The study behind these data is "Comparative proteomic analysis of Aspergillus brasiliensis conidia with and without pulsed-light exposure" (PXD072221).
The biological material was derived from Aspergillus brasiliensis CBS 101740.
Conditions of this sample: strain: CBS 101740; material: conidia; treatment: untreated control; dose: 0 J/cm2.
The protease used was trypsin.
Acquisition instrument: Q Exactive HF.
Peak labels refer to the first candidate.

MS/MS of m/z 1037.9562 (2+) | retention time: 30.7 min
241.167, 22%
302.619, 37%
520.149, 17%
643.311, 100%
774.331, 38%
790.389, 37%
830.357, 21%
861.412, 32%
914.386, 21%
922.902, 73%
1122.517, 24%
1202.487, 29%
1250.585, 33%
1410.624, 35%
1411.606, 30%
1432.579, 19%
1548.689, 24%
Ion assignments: 643.311 [y5+]; 790.389 [y6+ +F]; 861.412 [y7+ +A]; 1122.517 [y9+ +NF]; 1250.585 [y10+ +Q]; 1410.624 [y11+ +C[Carbamidomethyl]]; 774.331 [y12++ +H]; 922.902 [y15++ +PAE]; 1432.579 [b12+]; 830.357 [y13-NH3++]; 914.386 [y15-NH3++]
Hits: {"TEPAEHC[Carbamidomethyl]QNFAFPQNER": "99%"}
Mods: carbamidomethylation on C7
Formula: C88H127N27O30S
Calculated mass: 2073.8963 Da
Mass error: +0.8 ppm
Bonds covered: 8 of 16
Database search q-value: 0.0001
From protein: Multicopper oxidase (ASPBRDRAFT_197903, A0A1L9UEW8)